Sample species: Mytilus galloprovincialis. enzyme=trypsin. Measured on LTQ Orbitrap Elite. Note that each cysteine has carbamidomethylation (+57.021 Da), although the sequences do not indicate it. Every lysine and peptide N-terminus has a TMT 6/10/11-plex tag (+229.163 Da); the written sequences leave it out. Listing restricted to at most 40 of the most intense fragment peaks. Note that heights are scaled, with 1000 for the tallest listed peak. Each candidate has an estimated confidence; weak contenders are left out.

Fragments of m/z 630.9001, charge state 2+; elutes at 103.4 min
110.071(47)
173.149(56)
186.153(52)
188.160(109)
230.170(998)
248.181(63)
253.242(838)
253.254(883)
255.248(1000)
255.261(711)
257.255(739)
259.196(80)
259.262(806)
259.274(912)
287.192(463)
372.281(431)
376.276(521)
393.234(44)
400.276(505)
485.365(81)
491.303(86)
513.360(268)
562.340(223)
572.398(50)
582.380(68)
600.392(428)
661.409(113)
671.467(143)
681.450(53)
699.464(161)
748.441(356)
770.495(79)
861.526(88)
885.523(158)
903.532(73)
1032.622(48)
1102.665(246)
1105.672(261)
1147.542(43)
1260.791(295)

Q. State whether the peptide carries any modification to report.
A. No, none to report.

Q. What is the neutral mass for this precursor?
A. The value is 1259.786 Da, the product of (m/z − 1.00728) and 2.

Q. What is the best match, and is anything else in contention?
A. GIISVADK
Estimated confidence: 99%

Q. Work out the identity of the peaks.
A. 376.276 -> y1; 491.303 -> y2; 562.340 -> y3; 661.409 -> y4; 748.441 -> y5; 861.526 -> y6; 287.192 -> b1; 400.276 -> b2; 513.360 -> b3; 600.392 -> b4; 699.464 -> b5; 770.495 -> b6; 885.523 -> b7; 582.380 -> b4-18; 681.450 -> b5-18; 259.196 -> a1; 372.281 -> a2; 485.365 -> a3; 572.398 -> a4; 671.467 -> a5; 1260.791 -> p; 230.170 -> intact tag

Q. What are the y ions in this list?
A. y1, y2, y3, y4, y5 and y6.